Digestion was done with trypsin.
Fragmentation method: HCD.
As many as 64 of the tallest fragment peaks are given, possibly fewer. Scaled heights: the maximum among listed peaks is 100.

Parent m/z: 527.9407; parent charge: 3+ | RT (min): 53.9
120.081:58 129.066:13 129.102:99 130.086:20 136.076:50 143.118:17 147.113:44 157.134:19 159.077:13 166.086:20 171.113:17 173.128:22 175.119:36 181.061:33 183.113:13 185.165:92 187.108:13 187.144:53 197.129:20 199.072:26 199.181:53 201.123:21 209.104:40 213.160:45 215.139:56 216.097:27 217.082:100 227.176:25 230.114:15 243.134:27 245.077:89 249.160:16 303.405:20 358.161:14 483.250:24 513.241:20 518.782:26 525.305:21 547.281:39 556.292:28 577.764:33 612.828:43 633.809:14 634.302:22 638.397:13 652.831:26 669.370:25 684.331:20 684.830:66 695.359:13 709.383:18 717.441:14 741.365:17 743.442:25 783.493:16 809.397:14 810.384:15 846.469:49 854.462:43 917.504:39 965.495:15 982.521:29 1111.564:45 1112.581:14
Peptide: DEIIEQSELSYKK, high, 99%
Elemental formula: C69H112N16O26
Calculated mass: 1580.7934 Da
Matched intensity: 35%
Bonds covered: 7 of 12
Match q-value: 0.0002
Peaks accounted for: [(129.102, "y1-H2O"), (130.086, "y1-NH3"), (136.076, "Y immonium"), (147.113, "y1"), (217.082, "a2"), (245.077, "b2"), (358.161, "b3"), (483.250, "y8-NH3++"), (525.305, "y4"), (547.281, "y9-H2O++"), (612.828, "y10++"), (669.370, "y11++"), (854.462, "y7"), (965.495, "y8-NH3"), (982.521, "y8"), (1111.564, "y9")]